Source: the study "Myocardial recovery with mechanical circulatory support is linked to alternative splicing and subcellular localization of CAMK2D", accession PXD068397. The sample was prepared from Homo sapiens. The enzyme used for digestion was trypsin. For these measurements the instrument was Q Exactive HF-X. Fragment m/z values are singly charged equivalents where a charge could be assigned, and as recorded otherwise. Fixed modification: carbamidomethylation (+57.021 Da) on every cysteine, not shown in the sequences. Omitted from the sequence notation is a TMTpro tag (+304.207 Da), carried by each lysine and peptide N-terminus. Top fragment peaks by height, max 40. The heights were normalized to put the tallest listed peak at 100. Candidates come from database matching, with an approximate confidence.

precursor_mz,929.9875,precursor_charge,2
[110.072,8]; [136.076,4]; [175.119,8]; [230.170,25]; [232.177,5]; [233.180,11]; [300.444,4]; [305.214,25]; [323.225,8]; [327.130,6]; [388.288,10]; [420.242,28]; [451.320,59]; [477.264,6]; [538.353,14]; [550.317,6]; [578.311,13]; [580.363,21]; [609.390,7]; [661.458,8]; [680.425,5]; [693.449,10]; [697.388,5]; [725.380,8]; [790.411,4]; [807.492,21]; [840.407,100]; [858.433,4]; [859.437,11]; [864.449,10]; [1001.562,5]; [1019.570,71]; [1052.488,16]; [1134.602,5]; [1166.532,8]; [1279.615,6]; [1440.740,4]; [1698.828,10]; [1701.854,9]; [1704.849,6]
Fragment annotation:
- y1 +K, 451.320
- y2 +E, 580.363
- y3 +L, 693.449
- y4 +N, 807.492
- y6 +PD, 1019.570
- y7 +D, 1134.602
- b1 +D, 420.242
- b2 +G, 477.264
- b3 +T, 578.311
- b4 +F, 725.380
- b5 +D, 840.407
- b7 +PD, 1052.488
- b8 +N, 1166.532
- b9 +L, 1279.615
- y6-H2O, 1001.562
- a3, 550.317
- a4, 697.388
- PDN internal, 327.130
- whole tag, 305.214
Ranked matches:
1. DGTFDPDNLEK: 0.99
Elemental formula: C69[13C]14H129N15[15N]4O28
Bonds covered: 9 of 10
From protein: Large ribosomal subunit protein mL41 (MRPL41, Q8IXM3)
Precursor neutral mass: 1857.960 Da
Order not fixed by the main ion series: P6-D7